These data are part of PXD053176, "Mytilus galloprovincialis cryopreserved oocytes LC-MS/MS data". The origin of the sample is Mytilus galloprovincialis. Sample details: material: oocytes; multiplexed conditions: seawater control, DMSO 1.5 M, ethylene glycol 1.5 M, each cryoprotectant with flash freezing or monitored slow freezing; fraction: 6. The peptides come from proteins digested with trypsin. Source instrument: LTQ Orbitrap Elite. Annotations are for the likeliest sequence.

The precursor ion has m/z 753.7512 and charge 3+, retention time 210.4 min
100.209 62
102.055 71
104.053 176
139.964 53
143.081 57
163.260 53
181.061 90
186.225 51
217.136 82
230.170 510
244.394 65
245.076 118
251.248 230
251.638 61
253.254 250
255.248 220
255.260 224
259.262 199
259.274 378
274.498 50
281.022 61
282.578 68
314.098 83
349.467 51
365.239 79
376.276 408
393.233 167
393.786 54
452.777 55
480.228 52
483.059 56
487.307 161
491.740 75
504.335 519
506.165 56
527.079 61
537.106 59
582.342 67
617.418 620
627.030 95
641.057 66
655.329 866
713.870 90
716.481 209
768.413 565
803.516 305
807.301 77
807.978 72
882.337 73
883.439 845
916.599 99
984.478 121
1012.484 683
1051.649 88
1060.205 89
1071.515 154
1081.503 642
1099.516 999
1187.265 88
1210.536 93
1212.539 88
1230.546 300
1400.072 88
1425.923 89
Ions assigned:
- y1 +K[TMT6plex], 376.276
- y2 +Q, 504.335
- y3 +I, 617.418
- y4 +V, 716.481
- y5 +S, 803.516
- y6 +L, 916.599
- b1 +[TMT6plex]-Y, 393.233
- b3 +FD, 655.329
- b4 +L, 768.413
- b5 +D, 883.439
- b6 +E, 1012.484
- b7 +S, 1099.516
- b8 +M, 1230.546
- y2-NH3, 487.307
- b7-H2O, 1081.503
- b8-H2O, 1212.539
- a1, 365.239
- a7, 1071.515
- int. DE, 245.076
- imm(E), 102.055
- imm(M), 104.053
- intact tag, 230.170
Assignment: [TMT6plex]-YFDLDESMLLSVIQK[TMT6plex]
Confidence in the match: 0.99
Other contenders: n/a
Mods: a TMT 6/10/11-plex tag on the N-terminus and a TMT 6/10/11-plex tag on K15
Formula: C98[13C]8H169N19[15N]2O30S
Precursor mass error: +1.9 ppm
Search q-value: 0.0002
Source protein: Vitellogenin (MGAL_10B083961, A0A8B6F3S5)
Neutral mass: 2258.232 Da